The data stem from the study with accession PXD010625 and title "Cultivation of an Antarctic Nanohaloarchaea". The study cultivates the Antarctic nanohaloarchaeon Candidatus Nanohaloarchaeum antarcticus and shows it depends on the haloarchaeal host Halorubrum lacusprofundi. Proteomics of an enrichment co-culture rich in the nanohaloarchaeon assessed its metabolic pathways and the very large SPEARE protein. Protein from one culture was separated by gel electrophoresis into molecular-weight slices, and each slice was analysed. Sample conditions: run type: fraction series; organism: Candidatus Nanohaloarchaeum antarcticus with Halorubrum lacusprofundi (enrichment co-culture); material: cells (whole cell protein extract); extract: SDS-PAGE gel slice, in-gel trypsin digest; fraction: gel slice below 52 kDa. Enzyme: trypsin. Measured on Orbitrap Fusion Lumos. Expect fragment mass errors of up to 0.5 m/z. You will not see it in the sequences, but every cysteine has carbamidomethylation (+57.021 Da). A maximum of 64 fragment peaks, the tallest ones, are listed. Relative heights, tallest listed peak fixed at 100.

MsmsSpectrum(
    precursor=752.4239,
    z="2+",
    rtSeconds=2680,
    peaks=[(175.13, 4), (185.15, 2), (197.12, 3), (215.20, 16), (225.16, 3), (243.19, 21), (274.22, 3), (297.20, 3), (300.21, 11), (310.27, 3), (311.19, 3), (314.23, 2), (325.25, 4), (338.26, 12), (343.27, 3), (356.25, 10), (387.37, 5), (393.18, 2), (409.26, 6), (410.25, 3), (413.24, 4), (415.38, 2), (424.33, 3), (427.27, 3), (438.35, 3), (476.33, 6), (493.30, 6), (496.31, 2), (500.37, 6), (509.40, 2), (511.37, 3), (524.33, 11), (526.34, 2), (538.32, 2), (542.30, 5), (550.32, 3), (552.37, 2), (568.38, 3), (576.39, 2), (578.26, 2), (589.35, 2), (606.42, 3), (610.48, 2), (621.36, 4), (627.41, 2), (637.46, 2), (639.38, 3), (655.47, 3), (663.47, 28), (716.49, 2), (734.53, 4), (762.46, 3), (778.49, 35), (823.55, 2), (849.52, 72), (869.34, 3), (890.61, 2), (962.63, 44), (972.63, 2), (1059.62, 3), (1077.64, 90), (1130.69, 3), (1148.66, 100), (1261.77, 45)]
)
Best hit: ELLADLADYLIVR
Probability: 0.99
Chemical formula: C69H114N16O21
Backbone bonds with an ion: 11 of 12
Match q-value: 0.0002
Residues whose order the peaks leave open: E1-L2
Fragment ions: 175.13 is y1 +R, 274.22 is y2 +V, 387.37 is y3 +I, 500.37 is y4 +L, 663.47 is y5 +Y, 778.49 is y6 +D, 849.52 is y7 +A, 962.63 is y8 +L, 1077.64 is y9 +D, 1148.66 is y10 +A, 1261.77 is y11 +L, 243.19 is b2 +EL, 356.25 is b3 +L, 427.27 is b4 +A, 542.30 is b5 +D, 655.47 is b6 +L, 1059.62 is y9-H2O, 1130.69 is y10-H2O, 225.16 is b2-H2O, 338.26 is b3-H2O, 409.26 is b4-H2O, 524.33 is b5-H2O, 637.46 is b6-H2O, 823.55 is b8-H2O, 215.20 is a2, 627.41 is a6